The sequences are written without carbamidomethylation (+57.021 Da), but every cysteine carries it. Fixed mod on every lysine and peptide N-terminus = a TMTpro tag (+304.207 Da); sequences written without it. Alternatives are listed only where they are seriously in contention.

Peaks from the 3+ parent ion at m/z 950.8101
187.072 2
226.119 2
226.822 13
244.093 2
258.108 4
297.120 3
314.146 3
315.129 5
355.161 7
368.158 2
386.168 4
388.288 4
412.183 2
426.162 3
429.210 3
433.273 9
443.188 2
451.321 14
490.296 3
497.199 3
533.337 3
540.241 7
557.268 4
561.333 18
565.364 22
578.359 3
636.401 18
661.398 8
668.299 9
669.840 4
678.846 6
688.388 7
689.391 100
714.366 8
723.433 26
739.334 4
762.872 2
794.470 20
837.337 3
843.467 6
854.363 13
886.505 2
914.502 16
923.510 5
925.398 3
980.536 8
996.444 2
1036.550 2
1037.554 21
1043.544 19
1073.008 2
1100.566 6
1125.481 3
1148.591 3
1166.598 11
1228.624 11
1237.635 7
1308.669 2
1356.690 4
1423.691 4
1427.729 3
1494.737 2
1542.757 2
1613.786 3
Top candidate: QGAQPGAEGQQADAAEGGEASANK
Certainty: 99%
Alternatives: none in contention
PTMs: only the fixed ones; Calculated monoisotopic mass: 2849.4037 Da; Precursor error: +1.7 ppm; Intensity explained: 81%; Bond coverage: 22 of 23; Protein match: Chaperone protein DnaK (dnaK, Q6MNF8); Position in protein: 600-623; Species: Bdellovibrio bacteriovorus; Measured neutral mass: 2849.408 Da; Order taken from the database: P5-G6
Peak identities:
689.391 → b4
723.433 → y4
565.364 → y2
1037.554 → y8
794.470 → y5
1043.544 → b8
561.333 → b3
636.401 → y3
914.502 → b7
451.321 → y1
1228.624 → b10
1166.598 → y9
433.273 → b1
661.398 → a4
980.536 → y7
355.161 → int PGAE
1237.635 → y10
540.241 → int PGAEGQ
843.467 → b6
1100.566 → b9
923.510 → y6
315.129 → int EGQ
1356.690 → b11
1423.691 → y12
258.108 → int GAE
386.168 → int AEGQ
297.120 → int EGQ-H2O
1613.786 → b14
1427.729 → b12
314.146 → int GQQ
490.296 → b2
533.337 → a3
1148.591 → y9-H2O
187.072 → int EG
1308.669 → y11
412.183 → int PGAEG
1494.737 → y13
1542.757 → b13
1073.008 → y20-NH3++
886.505 → a7
443.188 → int EGQQ
244.093 → int EGG
226.119 → int QP

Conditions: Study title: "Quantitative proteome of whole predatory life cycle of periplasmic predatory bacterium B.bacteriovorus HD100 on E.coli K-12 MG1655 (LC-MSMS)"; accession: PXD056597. The biological source of the sample is Bdellovibrio bacteriovorus HD100. Recorded for this sample: strain: HD100 and K-12 MG1655; material: cell pellet; genotype: wild type; medium: Ca/HEPES buffer. Digestion protease: trypsin. Instrument: Orbitrap Fusion Lumos.